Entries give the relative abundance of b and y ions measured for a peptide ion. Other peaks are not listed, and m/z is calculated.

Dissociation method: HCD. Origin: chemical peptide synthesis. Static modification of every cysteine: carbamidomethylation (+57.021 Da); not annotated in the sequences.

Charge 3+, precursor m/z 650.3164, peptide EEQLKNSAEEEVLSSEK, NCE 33
(147.1128,13) "y1"
(259.0925,34) "b2"
(276.1554,12) "y2"
(331.6896,2) "y6++"
(363.1874,27) "y3"
(387.1510,15) "b3"
(450.2195,93) "y4"
(450.7247,2) "b8++"
(500.2351,3) "b4"
(563.3035,100) "y5"
(579.7673,5) "b10++"
(662.3719,57) "y6"
(725.3570,17) "y13++"
(742.3730,2) "b6"
(781.8990,2) "y14++"
(791.4146,46) "y7"
(829.4050,8) "b7"
(900.4421,7) "b8"
(920.4571,47) "y8"
(1029.4847,8) "b9"
(1049.4998,32) "y9"
(1158.5273,3) "b10"
(1287.5699,2) "b11"
(1321.6118,3) "y12"

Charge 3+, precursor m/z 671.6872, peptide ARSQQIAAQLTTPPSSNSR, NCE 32
(175.1190,4) "y1"
(286.1510,1) "b5++"
(324.1590,7) "y6++"
(342.6930,5) "b6++"
(372.6854,49) "y7++"
(378.2116,13) "b7++"
(413.7301,12) "b8++"
(423.2092,2) "y8++"
(443.2361,1) "b4"
(463.2259,1) "y4"
(477.7594,7) "b9++"
(534.3015,5) "b10++"
(550.2579,5) "y5"
(571.2947,8) "b5"
(584.8253,4) "b11++"
(647.3107,25) "y6"
(684.3787,14) "b6"
(744.3635,100) "y7"
(755.4158,15) "b7"
(826.4530,18) "b8"
(845.4112,24) "y8"
(946.4589,27) "y9"
(954.5115,28) "b9"
(1059.5430,7) "y10"
(1067.5956,10) "b10"
(1168.6433,3) "b11"
(1187.6014,2) "y11"
(1269.6909,6) "b12"

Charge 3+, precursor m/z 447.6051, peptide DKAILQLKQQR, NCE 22
(175.1190,1) "y1"
(244.1292,10) "b2"
(280.1692,2) "y4++"
(303.1775,1) "y2"
(315.1663,4) "b3"
(335.2001,1) "b6++"
(336.7112,1) "y5++"
(391.7422,1) "b7++"
(400.7405,3) "y6++"
(428.2504,3) "b4"
(431.2361,7) "y3"
(457.2825,13) "y7++"
(513.8246,26) "y8++"
(541.3344,2) "b5"
(549.3431,100) "y9++"
(559.3311,4) "y4"
(669.3930,2) "b6"
(672.4152,4) "y5"
(782.4771,1) "b7"
(800.4737,1) "y6"
(913.5578,1) "y7"